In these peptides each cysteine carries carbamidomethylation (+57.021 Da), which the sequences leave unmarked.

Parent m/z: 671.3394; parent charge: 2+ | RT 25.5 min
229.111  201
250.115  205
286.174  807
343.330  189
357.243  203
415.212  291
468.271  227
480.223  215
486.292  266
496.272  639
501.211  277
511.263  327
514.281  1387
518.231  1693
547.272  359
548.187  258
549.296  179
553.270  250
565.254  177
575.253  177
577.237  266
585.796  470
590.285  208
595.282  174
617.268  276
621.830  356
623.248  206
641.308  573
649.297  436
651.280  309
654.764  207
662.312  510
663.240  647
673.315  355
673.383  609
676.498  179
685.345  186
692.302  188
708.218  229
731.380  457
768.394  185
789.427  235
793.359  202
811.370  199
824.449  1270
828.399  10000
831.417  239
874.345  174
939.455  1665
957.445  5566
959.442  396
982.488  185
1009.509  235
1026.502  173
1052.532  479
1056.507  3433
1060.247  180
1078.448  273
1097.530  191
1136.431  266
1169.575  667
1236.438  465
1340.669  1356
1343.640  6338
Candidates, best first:
#1 TALVEPNVPMDR	very strong
Formula: C57H96N16O19S; Explained intensity: 54%; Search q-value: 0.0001; Protein match: Delta(24)-sterol reductase (PDIGIT_LOCUS5467, A0A9W4UCG4); Protein positions: 61-72; Taxon: Periconia digitata; Precursor neutral mass: 1340.664 Da
Explained peaks: 286.174 [b3], 486.292 [a5], 496.272 [b5-H2O], 501.211 [y4-NH3], 514.281 [b5], 518.231 [y4], 811.370 [y7-NH3], 824.449 [b8], 828.399 [y7], 957.445 [y8], 1052.532 [b10], 1056.507 [y9], 1169.575 [y10]

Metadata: Organism: Periconia digitata. Conditions of this sample: strain: Y3 (CNCM I-4278); material: mycelium. The enzyme used for digestion was trypsin. Data were collected on timsTOF Pro.